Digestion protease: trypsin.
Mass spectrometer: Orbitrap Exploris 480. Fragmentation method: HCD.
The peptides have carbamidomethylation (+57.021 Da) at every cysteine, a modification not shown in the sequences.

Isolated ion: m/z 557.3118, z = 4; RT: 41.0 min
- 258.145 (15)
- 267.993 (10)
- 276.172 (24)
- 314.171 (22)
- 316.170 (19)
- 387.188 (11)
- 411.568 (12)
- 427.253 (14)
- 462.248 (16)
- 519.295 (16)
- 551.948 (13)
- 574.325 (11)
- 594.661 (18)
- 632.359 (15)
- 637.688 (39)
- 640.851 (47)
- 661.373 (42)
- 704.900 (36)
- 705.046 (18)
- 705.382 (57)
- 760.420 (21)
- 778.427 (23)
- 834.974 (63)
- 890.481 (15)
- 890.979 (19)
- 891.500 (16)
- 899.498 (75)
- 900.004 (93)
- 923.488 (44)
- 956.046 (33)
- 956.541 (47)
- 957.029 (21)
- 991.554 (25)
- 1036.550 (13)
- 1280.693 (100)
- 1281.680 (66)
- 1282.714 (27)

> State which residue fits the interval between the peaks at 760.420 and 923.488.
Subtraction gives 163.068, which matches the residue mass of tyrosine (Y) (163.063).

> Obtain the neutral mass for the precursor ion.
2225.218 Da, the result of (m/z minus 1.00728) times 4.

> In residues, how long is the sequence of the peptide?
The peptide has 18 residues.

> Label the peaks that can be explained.
y2-H2O (258.145), int FK (276.172), int ALE (314.171), b3 (316.170), y3-H2O (387.188), y7^2 (462.248), y12^3 (519.295), y15^3 (637.688), y10^2 (640.851), y16^3 (661.373), y11^2 (704.900), y17^3 (705.046), y6 (760.420), y12^2 (778.427), y13^2 (834.974), y14-H2O^2 (890.481), y14-NH3^2 (890.979), y14^2 (899.498), y14^2 13C (900.004), y7 (923.488), y15^2 (956.046), y15^2 13C (956.541), y16^2 (991.554), y10 (1280.693)

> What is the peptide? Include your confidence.
IMALELFKPFIYNKLEEK (0.99)